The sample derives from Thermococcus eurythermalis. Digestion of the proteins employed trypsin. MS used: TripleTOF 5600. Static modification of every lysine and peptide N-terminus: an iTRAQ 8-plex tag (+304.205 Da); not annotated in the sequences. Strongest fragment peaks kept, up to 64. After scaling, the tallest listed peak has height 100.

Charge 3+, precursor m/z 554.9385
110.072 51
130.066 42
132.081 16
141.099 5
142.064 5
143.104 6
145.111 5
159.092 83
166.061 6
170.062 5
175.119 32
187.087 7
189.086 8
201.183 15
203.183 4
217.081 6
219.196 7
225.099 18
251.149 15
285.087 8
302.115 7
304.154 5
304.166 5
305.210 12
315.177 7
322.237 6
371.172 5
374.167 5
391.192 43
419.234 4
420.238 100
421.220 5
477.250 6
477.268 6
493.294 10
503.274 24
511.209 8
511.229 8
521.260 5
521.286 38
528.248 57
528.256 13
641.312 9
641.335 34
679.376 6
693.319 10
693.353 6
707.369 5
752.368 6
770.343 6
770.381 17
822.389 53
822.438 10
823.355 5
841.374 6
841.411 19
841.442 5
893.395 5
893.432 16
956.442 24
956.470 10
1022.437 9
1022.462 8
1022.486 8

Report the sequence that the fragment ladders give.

Taking the precursor at m/z 554.9385 with its charge of 3+, we get a neutral mass of 1661.794 Da.

y series (read from the C-terminus; start 19.018, water plus a proton):
y1 175.119: +156.101 = R
y2 304.166: +129.047 = E
y3 391.192: +87.026 = S
y4 528.256: +137.064 = H
y5 641.335: +113.079 = L/I
y6 770.381: +129.046 = E
y7 841.411: +71.030 = A
y8 956.442: +115.031 = D
Mass difference, last y ion to MH+: 706.36 = unidentified residues

Reading from the N-terminal end, the b series starts at a proton (1.007):
b1 420.238: +419.231 = D with the terminal +304.21
b2 521.286: +101.048 = T
b3 707.369: +186.083 = W
b4 822.389: +115.020 = D
b5 893.432: +71.043 = A
b6 1022.462: +129.030 = E

The match is DTWDAEIHSER (calculated mass 1661.795 Da). Telling L from I takes more than these masses.

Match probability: 0.99
Peak annotations: 110.072: immonium H | 159.092: immonium W | 175.119: y1 | 189.086: int(SE-28) | 217.081: int(SE) | 225.099: int(HS) | 251.149: int(IH) | 302.115: int(WD) | 304.166: y2 | 305.210: tag ion | 374.167: y3-17 | 391.192: y3 | 420.238: b1 | 421.220: y7^2 | 493.294: a2 | 503.274: b2-18 | 511.229: y4-17 | 521.286: b2 | 528.256: y4 | 641.335: y5 | 679.376: a3 | 707.369: b3 | 752.368: y6-18 | 770.381: y6 | 822.389: b4 | 841.411: y7 | 893.432: b5 | 956.442: y8 | 1022.462: b6